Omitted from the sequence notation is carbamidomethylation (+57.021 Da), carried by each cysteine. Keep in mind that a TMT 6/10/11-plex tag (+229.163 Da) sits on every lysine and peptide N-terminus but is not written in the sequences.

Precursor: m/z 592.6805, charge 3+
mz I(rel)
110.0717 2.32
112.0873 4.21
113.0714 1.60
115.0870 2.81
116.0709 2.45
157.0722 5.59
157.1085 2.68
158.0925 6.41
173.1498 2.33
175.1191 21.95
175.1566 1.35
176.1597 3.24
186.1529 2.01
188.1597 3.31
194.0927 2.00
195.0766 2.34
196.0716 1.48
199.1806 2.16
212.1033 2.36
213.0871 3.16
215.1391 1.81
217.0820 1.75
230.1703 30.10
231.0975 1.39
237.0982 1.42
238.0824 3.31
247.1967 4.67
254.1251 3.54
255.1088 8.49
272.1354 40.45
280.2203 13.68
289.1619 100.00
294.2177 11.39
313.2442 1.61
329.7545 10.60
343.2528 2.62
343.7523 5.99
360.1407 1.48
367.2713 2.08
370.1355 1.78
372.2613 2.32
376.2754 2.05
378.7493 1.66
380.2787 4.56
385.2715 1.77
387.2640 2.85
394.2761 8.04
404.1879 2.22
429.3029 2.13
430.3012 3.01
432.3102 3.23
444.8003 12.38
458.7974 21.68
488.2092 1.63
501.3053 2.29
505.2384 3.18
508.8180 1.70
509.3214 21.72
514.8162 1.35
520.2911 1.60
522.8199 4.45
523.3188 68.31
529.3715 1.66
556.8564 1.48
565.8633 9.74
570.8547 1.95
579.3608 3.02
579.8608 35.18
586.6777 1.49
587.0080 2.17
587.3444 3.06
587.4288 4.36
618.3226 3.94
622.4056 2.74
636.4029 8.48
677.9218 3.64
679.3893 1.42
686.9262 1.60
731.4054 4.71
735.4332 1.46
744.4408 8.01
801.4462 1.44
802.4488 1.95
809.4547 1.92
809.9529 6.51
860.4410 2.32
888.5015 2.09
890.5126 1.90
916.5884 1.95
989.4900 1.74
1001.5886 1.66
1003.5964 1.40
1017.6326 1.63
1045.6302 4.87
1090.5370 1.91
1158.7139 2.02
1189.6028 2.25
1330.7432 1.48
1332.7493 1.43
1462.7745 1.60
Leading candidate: KVTEELLTDNR (prob. 0.99)
Formula: C71[13C]8H136N18[15N]2O25; Monoisotopic mass: 1775.0195 Da; Error: +0.1 ppm; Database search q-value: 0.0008; Measured neutral mass: 1775.020 Da
Fragment matches:
- 175.1191: y1
- 289.1619: y2
- 404.1879: y3
- 505.2384: y4
- 618.3226: y5
- 731.4054: y6
- 860.4410: y7
- 989.4900: y8
- 1090.5370: y9
- 1189.6028: y10
- 587.4288: b1
- 294.2177: b1^2+
- 343.7523: b2^2+
- 394.2761: b3^2+
- 916.5884: b4
- 458.7974: b4^2+
- 1045.6302: b5
- 523.3188: b5^2+
- 1158.7139: b6
- 579.8608: b6^2+
- 636.4029: b7^2+
- 686.9262: b8^2+
- 744.4408: b9^2+
- 157.1085: y1-H2O
- 158.0925: y1-NH3
- 272.1354: y2-NH3
- 488.2092: y4-NH3
- 385.2715: b3-H2O^2+
- 570.8547: b6-H2O^2+
- 677.9218: b8-H2O^2+
- 735.4332: b9-H2O^2+
- 1017.6326: a5
- 586.6777: parent-H2O^3+
- 587.0080: parent-NH3^3+
- 213.0871: internal TE-H2O
- 215.1391: internal LT
- 217.0820: internal TD
- 231.0975: internal TE
- 360.1407: internal TEE
- 112.0873: immonium R-NH3
- 230.1703: intact tag
- 587.3444: parent-NH3^3+ M+1

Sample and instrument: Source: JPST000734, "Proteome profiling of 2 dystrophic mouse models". The specimen is from Mus musculus. Experimental condition: strain: C57BL/6 background; material: tibialis anterior muscle; health: mixed: healthy and Duchenne muscular dystrophy models; time: 16 weeks of age; multiplexed genotypes: wild type, mdx, mdx52 (3 mice each); fraction: IEF fraction 59. Cleaved with trypsin. The instrument in this experiment was Q Exactive; ions were fragmented by HCD.